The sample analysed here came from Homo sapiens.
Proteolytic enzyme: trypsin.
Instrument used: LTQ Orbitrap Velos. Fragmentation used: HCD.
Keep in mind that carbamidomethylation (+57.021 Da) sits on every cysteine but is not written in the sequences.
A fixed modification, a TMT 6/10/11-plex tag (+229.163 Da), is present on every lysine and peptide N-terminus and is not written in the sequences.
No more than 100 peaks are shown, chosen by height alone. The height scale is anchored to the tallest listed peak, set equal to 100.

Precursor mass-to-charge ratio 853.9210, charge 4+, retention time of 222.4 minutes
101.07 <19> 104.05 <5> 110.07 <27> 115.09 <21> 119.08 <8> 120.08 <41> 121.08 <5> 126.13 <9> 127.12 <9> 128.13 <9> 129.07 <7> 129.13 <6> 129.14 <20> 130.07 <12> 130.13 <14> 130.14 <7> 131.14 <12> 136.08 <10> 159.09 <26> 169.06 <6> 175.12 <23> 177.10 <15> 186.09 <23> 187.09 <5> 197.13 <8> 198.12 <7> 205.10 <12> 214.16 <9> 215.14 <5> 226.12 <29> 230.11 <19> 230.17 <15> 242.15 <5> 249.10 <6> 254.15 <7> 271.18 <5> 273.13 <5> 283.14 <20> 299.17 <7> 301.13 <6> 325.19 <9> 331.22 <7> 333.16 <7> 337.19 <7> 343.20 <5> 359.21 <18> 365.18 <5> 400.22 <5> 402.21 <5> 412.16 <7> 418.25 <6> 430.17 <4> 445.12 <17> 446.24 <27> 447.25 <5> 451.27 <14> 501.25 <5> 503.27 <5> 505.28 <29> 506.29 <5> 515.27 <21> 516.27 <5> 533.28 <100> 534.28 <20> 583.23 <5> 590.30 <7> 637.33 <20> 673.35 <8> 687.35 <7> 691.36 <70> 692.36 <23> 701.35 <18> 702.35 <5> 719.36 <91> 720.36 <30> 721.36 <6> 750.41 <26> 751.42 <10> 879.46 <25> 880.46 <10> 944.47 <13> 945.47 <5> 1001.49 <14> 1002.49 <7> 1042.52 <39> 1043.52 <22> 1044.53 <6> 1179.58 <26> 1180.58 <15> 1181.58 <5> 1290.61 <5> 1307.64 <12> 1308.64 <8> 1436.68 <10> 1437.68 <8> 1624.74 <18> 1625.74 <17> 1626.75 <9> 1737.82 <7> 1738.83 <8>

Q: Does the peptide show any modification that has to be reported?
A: No modifications to list.

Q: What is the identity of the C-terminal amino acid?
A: Arginine, written R.

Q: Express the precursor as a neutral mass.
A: Take the m/z, subtract 1.00728, multiply what remains by 4, and you get 3411.655 Da.

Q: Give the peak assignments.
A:
  533.28 b3
  719.36 b4
  691.36 a4
  120.08 immonium F
  1042.52 y8
  720.36 b4 13C
  226.12 int. PQ
  505.28 a3
  110.07 immonium H
  446.24 b2
  159.09 immonium W
  750.41 y6
  1179.58 y9
  879.46 y7
  175.12 y1
  186.09 int. QG
  692.36 a4 13C
  1043.52 y8 13C
  515.27 b3-H2O
  129.14 reporter
  534.28 b3 13C
  283.14 int. PQG
  637.33 y5
  230.11 int. TQ
  101.07 immonium Q
  1624.74 y13
  701.35 b4-H2O
  359.21 b1
  1625.74 y13 13C
  1180.58 y9 13C
  177.10 int. GF-CO
  230.17 cleaved tag
  1001.49 b7
  130.13 reporter
  451.27 y3
  944.47 b6
  205.10 int. GF
  131.14 reporter
  1307.64 y10
  751.42 y6 13C
  880.46 y7 13C
  136.08 immonium Y
  1436.68 y11
  126.13 reporter
  325.19 int. QLT-H2O
  127.12 reporter
  214.16 int. QL-CO
  1626.75 y13 13C2
  128.13 reporter
  197.13 int. LT-H2O
  1308.64 y10 13C
  1738.83 y14 13C
  1437.68 y11 13C
  198.12 int. PQ-CO
  299.17 int. GQL
  331.22 a1
  333.16 int. QGF
  1737.82 y14
  130.14 reporter
  590.30 y9^2
  1002.49 b7 13C
  412.16 int. HYE-H2O
  1044.53 y8 13C2
  129.13 reporter
  418.25 a2
  721.36 b4 13C2
  301.13 int. HY
  1290.61 y10-NH3
  506.29 a3 13C
  104.05 immonium M
  702.35 b4-H2O 13C
  447.25 b2 13C
  1181.58 y9 13C2
  945.47 b6 13C
  271.18 y2-NH3
  400.22 int. GQLT
  215.14 int. LT
  343.20 int. QLT
  242.15 int. QL
  516.27 b3-H2O 13C
  121.08 immonium F 13C
  273.13 int. HY-CO
  430.17 int. HYE

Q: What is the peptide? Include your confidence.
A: {"ESSWPQGFGQLTQLGMEQHYELGEYIR": "very high"}

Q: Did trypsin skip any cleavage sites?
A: It has none.

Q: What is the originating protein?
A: Prostatic acid phosphatase (ACP3, P15309), residues 60 to 86.

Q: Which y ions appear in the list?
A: y1, y3, y5, y6, y7, y8, y9, y10, y11, y13 and y14.

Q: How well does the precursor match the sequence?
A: Error +4.5 ppm vs. calculated m/z 853.9172.